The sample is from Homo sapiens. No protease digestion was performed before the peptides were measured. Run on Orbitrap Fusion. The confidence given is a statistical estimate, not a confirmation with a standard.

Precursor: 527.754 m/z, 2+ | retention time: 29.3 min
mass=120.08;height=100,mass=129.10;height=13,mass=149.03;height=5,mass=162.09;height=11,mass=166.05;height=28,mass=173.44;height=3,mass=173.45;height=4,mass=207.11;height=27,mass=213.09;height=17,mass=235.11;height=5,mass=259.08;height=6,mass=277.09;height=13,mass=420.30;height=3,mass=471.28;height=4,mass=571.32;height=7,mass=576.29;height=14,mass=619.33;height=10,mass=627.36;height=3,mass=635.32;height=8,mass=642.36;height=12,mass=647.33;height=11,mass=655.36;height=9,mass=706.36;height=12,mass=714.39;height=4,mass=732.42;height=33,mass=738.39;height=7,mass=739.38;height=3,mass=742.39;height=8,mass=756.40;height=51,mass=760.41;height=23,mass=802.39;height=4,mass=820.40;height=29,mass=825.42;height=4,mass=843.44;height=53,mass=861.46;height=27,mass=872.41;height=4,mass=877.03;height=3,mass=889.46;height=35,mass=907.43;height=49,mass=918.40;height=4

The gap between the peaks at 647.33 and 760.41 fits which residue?
The interval measures 113.08 and matches leucine or isoleucine (L/I), residue mass 113.08.

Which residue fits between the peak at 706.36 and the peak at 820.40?
Taking the difference yields 114.04, in agreement with asparagine (N), residue mass 114.04.

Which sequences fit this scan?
{"FSNARALEM[Oxidation]": "confident, 99%"}

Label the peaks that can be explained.
F immonium 120.08 | y1+ 166.05 | a2+ 207.11 | b2+ 235.11 | y2-H2O+ 277.09 | y5-CH4SO+ 571.32 | b5+ 576.29 | a6+ 619.33 | y5+ 635.32 | y6-CH4SO+ 642.36 | b6+ 647.33 | y6+ 706.36 | a7+ 732.42 | y7-CH4SO+ 756.40 | b7+ 760.41 | y7-H2O+ 802.39 | y7+ 820.40 | y8-CH4SO+ 843.44 | a8+ 861.46 | b8+ 889.46 | y8+ 907.43

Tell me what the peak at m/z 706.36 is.
Peak m/z 706.36 -> y6+: the last 6 residues (ARALEM), charge 1+.

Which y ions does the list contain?
y1, y5, y6, y7 and y8.

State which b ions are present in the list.
b2, b5, b6, b7 and b8.

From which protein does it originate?
Zinc finger protein ZFPM2 (ZFPM2, Q8WW38), residues 307 to 315.